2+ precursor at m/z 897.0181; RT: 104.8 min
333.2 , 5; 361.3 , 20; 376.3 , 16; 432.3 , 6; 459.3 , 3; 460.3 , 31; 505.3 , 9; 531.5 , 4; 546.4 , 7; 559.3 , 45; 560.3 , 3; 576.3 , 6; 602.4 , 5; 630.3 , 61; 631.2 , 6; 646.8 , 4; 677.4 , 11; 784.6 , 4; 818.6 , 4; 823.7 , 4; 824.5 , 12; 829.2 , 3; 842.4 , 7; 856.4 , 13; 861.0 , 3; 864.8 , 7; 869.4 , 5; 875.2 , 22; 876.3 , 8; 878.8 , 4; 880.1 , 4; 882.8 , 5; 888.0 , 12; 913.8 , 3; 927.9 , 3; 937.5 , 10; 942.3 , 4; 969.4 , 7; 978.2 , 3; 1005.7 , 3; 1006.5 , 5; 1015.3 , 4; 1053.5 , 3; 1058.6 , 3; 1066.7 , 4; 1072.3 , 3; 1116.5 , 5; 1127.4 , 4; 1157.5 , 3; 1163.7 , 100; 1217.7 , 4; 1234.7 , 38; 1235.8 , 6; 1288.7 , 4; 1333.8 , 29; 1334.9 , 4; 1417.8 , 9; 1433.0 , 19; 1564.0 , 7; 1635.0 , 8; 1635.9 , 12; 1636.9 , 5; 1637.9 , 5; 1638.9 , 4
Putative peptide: (+229.16)-MVVAPELFTAEK(+229.16)
Match confidence: very strong
Chemical formula: C77[13C]8H139N15[15N]2O22S
Mass error: +0.3 ppm
Intensity explained: 72%
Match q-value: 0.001
Cleavage: one end was not made by the enzyme
Ions assigned:
333.2 , 5 [a1]; 361.3 , 20 [b1]; 376.3 , 16 [y1]; 432.3 , 6 [a2]; 459.3 , 3 [unknown]; 460.3 , 31 [b2]; 505.3 , 9 [y2]; 531.5 , 4 [a3]; 546.4 , 7 [unknown]; 559.3 , 45 [b3]; 560.3 , 3 [b3 13C]; 576.3 , 6 [y3]; 602.4 , 5 [a4]; 630.3 , 61 [b4]; 631.2 , 6 [b4 13C]; 646.8 , 4 [unknown]; 677.4 , 11 [y4]; 784.6 , 4 [unknown]; 818.6 , 4 [unknown]; 823.7 , 4 [unknown]; 824.5 , 12 [y5]; 829.2 , 3 [unknown]; 842.4 , 7 [unknown]; 856.4 , 13 [b6]; 861.0 , 3 [unknown]; 864.8 , 7 [unknown]; 869.4 , 5 [unknown]; 875.2 , 22 [unknown]; 876.3 , 8 [unknown]; 878.8 , 4 [unknown]; 880.1 , 4 [unknown]; 882.8 , 5 [unknown]; 888.0 , 12 [parent-H2O(2+)]; 913.8 , 3 [unknown]; 927.9 , 3 [unknown]; 937.5 , 10 [y6]; 942.3 , 4 [unknown]; 969.4 , 7 [unknown]; 978.2 , 3 [unknown]; 1005.7 , 3 [unknown]; 1006.5 , 5 [unknown]; 1015.3 , 4 [unknown]; 1053.5 , 3 [unknown]; 1058.6 , 3 [unknown]; 1066.7 , 4 [unknown]; 1072.3 , 3 [unknown]; 1116.5 , 5 [b8]; 1127.4 , 4 [unknown]; 1157.5 , 3 [unknown]; 1163.7 , 100 [y8]; 1217.7 , 4 [unknown]; 1234.7 , 38 [y9]; 1235.8 , 6 [y9 13C]; 1288.7 , 4 [b10]; 1333.8 , 29 [y10]; 1334.9 , 4 [y10 13C]; 1417.8 , 9 [b11]; 1433.0 , 19 [y11]; 1564.0 , 7 [unknown]; 1635.0 , 8 [unknown]; 1635.9 , 12 [unknown]; 1636.9 , 5 [unknown]; 1637.9 , 5 [unknown]; 1638.9 , 4 [unknown]

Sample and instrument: The sample originates from Mus musculus. Experimental condition: material: liver; strain: Collaborative Cross inbred strains (mixed); mixed: 10 Collaborative Cross mice of both sexes plus pooled reference channel. Digestion enzyme: trypsin. The measurements used Orbitrap Fusion Lumos as the mass spectrometer and CID for fragmentation. Fragments were measured at unit resolution, so match them within 0.5 m/z.